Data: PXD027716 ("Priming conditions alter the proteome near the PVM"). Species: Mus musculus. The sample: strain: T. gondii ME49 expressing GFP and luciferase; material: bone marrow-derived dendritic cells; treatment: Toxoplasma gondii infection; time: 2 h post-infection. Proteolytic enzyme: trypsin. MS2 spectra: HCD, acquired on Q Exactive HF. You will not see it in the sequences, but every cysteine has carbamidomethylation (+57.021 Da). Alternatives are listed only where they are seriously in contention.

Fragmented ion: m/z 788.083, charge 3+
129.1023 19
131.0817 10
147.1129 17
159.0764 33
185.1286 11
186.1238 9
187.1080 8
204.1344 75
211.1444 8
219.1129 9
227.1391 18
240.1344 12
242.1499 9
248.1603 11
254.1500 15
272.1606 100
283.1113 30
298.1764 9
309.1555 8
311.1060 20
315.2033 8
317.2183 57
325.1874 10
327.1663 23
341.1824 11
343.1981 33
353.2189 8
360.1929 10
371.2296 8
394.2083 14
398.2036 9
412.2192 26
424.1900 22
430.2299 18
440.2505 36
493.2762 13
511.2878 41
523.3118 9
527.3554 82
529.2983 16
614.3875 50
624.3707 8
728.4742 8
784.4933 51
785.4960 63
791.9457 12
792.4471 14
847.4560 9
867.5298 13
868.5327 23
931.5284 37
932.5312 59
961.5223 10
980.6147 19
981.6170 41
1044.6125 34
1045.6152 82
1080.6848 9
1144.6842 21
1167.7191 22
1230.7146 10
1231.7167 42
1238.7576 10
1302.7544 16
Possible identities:
* M[Oxidation]YIQVEPVLDHLIFLSAETK [probable, 90%]
Ions assigned: y1-18 129.1023, y1 147.1129, y2 248.1603, a2 283.1113, b2 311.1060, b3-64 360.1929, b3 424.1900, y4-18 430.2299, y14^2+ 791.9457, y14^2+ isotope 792.4471, y15-18^2+ 847.4560, y17-17^2+ 961.5223